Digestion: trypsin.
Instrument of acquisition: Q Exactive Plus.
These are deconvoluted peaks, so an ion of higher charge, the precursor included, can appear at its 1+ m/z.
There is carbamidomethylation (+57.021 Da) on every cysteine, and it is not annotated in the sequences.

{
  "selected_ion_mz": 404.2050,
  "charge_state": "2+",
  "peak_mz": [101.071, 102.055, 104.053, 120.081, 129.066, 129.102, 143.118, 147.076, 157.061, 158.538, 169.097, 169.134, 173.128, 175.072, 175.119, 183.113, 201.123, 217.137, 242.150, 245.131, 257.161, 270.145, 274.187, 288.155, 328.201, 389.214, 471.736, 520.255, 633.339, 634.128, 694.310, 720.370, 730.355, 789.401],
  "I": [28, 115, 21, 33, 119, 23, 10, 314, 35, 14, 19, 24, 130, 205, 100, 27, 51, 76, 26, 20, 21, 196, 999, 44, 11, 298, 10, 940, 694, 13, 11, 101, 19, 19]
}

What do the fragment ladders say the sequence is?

Precursor: m/z 404.2050; charge: 2+; neutral mass: 806.395 Da.

The y series goes from the C-terminus, and its starting value is water plus a proton (19.018):
y1 175.119: +156.101 = R
y2 274.187: +99.068 = V
y3 389.214: +115.027 = D
y4 520.255: +131.041 = M
y5 633.339: +113.084 = L/I
y6 720.370: +87.031 = S
Last y ion to whole peptide (MH+): 87.03 = S

Stepping through the b ions from the N-terminus, beginning from a proton (1.007):
b2 175.072: +174.065 = a mass that would fit S + S
b3 288.155: +113.083 = L/I

Spectrum assigned to SSIMDVR (calc. 806.396 Da). These steps cannot tell L from I.

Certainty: 99%
Peak identities:
104.053,immonium M
147.076,a2
157.061,b2-H2O
173.128,SI-CO internal
175.072,b2
175.119,y1
183.113,SI-H2O internal
201.123,SI internal
217.137,IM-CO internal
245.131,IM internal
257.161,y2-NH3
270.145,b3-H2O
274.187,y2
288.155,b3
389.214,y3
520.255,y4
633.339,y5
720.370,y6